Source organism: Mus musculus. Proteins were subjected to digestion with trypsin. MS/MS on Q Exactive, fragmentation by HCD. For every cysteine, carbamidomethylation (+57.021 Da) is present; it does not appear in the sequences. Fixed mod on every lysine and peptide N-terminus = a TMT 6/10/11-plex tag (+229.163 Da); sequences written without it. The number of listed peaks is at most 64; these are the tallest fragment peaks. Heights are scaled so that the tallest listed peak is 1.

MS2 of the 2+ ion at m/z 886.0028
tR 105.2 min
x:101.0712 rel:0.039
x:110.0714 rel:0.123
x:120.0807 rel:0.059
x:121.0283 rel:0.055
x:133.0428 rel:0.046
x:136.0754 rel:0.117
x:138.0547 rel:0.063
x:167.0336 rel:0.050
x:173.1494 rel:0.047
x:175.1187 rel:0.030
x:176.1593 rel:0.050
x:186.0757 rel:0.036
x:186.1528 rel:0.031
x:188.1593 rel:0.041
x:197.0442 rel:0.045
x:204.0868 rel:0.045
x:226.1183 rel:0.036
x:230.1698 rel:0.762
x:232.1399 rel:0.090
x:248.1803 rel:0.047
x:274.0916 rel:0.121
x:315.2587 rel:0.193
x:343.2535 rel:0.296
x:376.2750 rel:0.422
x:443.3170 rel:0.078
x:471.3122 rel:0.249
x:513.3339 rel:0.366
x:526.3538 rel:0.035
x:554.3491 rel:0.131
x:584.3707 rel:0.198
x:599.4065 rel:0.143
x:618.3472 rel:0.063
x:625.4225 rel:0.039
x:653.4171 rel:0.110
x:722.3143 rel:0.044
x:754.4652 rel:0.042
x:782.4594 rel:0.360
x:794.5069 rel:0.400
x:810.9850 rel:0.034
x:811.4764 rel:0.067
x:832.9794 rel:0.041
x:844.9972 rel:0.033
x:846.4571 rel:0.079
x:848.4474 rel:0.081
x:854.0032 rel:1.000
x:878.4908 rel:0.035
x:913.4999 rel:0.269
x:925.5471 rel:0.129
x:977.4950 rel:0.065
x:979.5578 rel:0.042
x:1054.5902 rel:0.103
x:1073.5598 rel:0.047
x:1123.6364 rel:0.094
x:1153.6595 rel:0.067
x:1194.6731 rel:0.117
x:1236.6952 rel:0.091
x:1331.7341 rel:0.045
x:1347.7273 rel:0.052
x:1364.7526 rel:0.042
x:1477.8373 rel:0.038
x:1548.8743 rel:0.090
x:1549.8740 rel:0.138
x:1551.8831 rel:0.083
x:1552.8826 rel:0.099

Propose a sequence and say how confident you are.
LQM(ox)VEMPLAHK (99%)

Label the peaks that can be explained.
101.0712: immonium Q; 110.0714: immonium H; 230.1698: cleaved tag; 315.2587: a(1)+; 343.2535: b(1)+; 376.2750: y(1)+; 443.3170: a(2)+; 471.3122: b(2)+; 513.3339: y(2)+; 554.3491: b(3)-CH4SO+; 584.3707: y(3)+; 618.3472: b(3)+; 653.4171: b(4)-CH4SO+; 782.4594: b(5)-CH4SO+; 794.5069: y(5)+; 846.4571: b(5)+; 854.0032: parent-CH4SO++; 913.4999: b(6)-CH4SO+; 925.5471: y(6)+; 977.4950: b(6)+; 1054.5902: y(7)+; 1123.6364: b(8)-CH4SO+; 1153.6595: y(8)+; 1194.6731: b(9)-CH4SO+; 1236.6952: y(9)-CH4SO+; 1331.7341: b(10)-CH4SO+; 1364.7526: y(10)-CH4SO+